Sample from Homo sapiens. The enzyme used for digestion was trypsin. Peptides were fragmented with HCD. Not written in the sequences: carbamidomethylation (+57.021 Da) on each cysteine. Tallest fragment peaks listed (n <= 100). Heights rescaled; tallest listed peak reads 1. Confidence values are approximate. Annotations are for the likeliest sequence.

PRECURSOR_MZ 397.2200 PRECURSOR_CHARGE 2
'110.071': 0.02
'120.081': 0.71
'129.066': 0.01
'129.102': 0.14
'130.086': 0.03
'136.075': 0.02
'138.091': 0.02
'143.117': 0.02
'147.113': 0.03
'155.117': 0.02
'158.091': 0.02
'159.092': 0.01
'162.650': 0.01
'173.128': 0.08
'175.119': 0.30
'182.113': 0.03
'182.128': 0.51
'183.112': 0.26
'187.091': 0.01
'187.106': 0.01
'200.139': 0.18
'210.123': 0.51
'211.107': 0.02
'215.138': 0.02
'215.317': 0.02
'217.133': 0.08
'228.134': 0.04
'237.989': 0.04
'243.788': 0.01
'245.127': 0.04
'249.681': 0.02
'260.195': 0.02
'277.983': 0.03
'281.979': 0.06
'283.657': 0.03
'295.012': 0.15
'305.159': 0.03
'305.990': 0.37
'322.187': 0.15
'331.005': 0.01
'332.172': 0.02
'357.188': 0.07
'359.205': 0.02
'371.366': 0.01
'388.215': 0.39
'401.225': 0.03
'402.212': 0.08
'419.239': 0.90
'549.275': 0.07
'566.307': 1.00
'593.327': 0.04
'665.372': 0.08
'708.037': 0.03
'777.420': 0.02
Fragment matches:
m/z 120.081: imm F
m/z 158.091: y1-NH3
m/z 175.119: y1
m/z 200.139: a2
m/z 210.123: b2-H2O
m/z 211.107: b2-NH3
m/z 217.133: int FP-CO
m/z 228.134: b2
m/z 245.127: int FP
m/z 283.657: y4^2
m/z 305.159: y2-NH3
m/z 322.187: y2
m/z 357.188: b3-H2O
m/z 388.215: precursor-H2O^2
m/z 401.225: y3-H2O
m/z 402.212: y3-NH3
m/z 419.239: y3
m/z 549.275: y4-NH3
m/z 566.307: y4
m/z 665.372: y5
Peptide matches:
#1 QVFPFR - almost certain
Modifications: none
Molecular formula: C39H56N10O8
Theoretical neutral mass: 792.4283 Da
Cleavages seen: 5 of 5
Measured neutral mass: 792.425 Da